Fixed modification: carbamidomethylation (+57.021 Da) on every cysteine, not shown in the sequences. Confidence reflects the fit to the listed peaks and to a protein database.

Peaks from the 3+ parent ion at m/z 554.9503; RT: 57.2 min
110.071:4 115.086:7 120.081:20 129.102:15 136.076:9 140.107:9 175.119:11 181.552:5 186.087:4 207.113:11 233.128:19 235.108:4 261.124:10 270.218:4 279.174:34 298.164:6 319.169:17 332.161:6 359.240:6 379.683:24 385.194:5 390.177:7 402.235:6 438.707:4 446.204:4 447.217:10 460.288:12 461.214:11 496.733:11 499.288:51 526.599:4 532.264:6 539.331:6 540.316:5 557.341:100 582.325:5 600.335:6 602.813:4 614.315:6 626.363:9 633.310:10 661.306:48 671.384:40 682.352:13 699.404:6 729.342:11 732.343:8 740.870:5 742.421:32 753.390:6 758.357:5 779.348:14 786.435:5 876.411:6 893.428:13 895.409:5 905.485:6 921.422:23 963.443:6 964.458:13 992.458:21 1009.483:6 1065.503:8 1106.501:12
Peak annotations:
120.081  imm(F)
136.076  imm(Y)
175.119  y(1)
186.087  internal AN
207.113  internal YA-CO
233.128  internal PY-CO
235.108  internal YA
261.124  internal PY
279.174  y(4)(2+)
332.161  internal PYA
359.240  y(2)
379.683  b(7)(2+)
385.194  b(4)
446.204  internal PYAN
460.288  y(3)
461.214  b(8)(2+)
496.733  b(9)(2+)
532.264  b(5)
539.331  y(4)-H2O
540.316  y(4)-NH3
557.341  y(4)
633.310  a(6)
661.306  b(6)
671.384  y(5)
742.421  y(6)
758.357  b(7)
893.428  a(8)
905.485  y(7)
921.422  b(8)
964.458  a(9)
992.458  b(9)
1106.501  b(10)
Ranked matches:
* GGNRFEPYANPTK[Propionyl]R (90%)
Modified residues: propionylation on K13
Calculated monoisotopic mass: 1661.8274 Da
Precursor mass error: +1.0 ppm
Explained intensity: 66%
Bond coverage: 10 of 13
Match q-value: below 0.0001
Protein: Heterogeneous nuclear ribonucleoprotein M (HNRNPM, P52272)
Species: Homo sapiens
Observed mass: 1661.829 Da
Residues the ladder does not order: G1-R4

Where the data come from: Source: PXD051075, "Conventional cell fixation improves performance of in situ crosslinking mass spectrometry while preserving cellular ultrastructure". The study's record names Escherichia coli and Homo sapiens. The sample: strain: A549; material: cells; treatment: 4% formaldehyde fixation; dose: 1 mM labeling reagent; time: 30 min labeling; medium: Ham's F-12K with 10% FBS. The peptides result from digestion with trypsin. The peptide ions were fragmented by HCD; the mass spectrometer was Orbitrap Eclipse.